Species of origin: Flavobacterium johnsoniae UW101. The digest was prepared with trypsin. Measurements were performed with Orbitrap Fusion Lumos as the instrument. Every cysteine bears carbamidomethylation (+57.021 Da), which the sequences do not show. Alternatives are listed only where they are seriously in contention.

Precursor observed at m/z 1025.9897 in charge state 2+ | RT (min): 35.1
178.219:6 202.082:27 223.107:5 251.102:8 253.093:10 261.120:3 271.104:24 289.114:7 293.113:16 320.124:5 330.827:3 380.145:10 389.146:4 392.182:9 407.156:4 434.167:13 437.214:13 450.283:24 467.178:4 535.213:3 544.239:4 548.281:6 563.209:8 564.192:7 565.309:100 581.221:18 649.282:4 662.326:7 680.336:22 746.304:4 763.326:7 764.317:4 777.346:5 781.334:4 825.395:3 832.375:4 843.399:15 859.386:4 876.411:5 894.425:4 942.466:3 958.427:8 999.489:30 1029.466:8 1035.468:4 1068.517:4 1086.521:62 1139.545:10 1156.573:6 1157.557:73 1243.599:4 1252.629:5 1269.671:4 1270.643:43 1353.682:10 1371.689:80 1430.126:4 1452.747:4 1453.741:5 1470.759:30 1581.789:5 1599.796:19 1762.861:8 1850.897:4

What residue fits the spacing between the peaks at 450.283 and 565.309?
The match is aspartate (D): gap 115.026, residue mass 115.027.

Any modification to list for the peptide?
Yes. The peptide carries the following: deamidation on N14.

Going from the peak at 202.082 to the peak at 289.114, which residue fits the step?
It works out to 87.032, which fits serine (S) (residue mass 87.032).

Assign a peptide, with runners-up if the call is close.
{"NSSYEVTLASGVYN[Deamidated]DRFK": 0.99}

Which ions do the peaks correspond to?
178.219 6 unknown
202.082 27 b2
223.107 5 internal-SY-CO
251.102 8 internal-SY
253.093 10 unknown
261.120 3 a3
271.104 24 b3-H2O
289.114 7 b3
293.113 16 internal-YE
320.124 5 unknown
330.827 3 unknown
380.145 10 internal-SYE
389.146 4 unknown
392.182 9 internal-YEV
407.156 4 unknown
434.167 13 b4-H2O
437.214 13 unknown
450.283 24 y3
467.178 4 internal-SSYE
535.213 3 unknown
544.239 4 unknown
548.281 6 y4-NH3
563.209 8 b5-H2O
564.192 7 b5-NH3
565.309 100 y4
581.221 18 b5
649.282 4 unknown
662.326 7 y5-H2O
680.336 22 y5
746.304 4 unknown
763.326 7 b7-H2O
764.317 4 b7-NH3
777.346 5 unknown
781.334 4 b7
825.395 3 y6-H2O
832.375 4 unknown
843.399 15 y6
859.386 4 unknown
876.411 5 b8-H2O
894.425 4 b8
942.466 3 y7
958.427 8 unknown
999.489 30 y8
1029.466 8 unknown
1035.468 4 b10-NH3
1068.517 4 y9-H2O
1086.521 62 y9
1139.545 10 y10-H2O
1156.573 6 unknown
1157.557 73 y10
1243.599 4 unknown
1252.629 5 y11-H2O
1269.671 4 unknown
1270.643 43 y11
1353.682 10 y12-H2O
1371.689 80 y12
1430.126 4 unknown
1452.747 4 y13-H2O
1453.741 5 y13-NH3
1470.759 30 y13
1581.789 5 y14-H2O
1599.796 19 y14
1762.861 8 y15
1850.897 4 unknown

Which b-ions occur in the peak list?
b2, b3, b5, b7 and b8.

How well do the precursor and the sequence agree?
The theoretical value, m/z 1025.9895, yields a relative error of +0.2 ppm.